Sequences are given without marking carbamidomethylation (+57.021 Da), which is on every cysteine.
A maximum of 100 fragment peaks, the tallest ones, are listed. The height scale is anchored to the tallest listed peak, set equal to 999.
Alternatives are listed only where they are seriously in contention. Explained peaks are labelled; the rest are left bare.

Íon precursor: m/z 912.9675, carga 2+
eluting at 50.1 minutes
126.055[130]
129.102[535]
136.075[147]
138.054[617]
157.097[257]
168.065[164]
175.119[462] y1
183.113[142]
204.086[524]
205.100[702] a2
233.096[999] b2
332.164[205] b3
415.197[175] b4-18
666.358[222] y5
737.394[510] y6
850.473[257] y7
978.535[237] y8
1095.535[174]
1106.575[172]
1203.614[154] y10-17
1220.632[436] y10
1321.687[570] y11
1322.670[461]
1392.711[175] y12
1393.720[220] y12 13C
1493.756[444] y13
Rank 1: TMVTATNQQLASFEKR - secure
PTMs: none | Calculated monoisotopic mass: 1823.9200 Da | Precursor error: +0.3 ppm | Share of listed intensity explained: 63% | Cleavages seen: 10 of 15 | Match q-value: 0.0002 | Observed mass: 1823.920 Da

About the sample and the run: Material from Dreissena polymorpha was analysed. Digestion: trypsin. Which instrument? Q Exactive HF.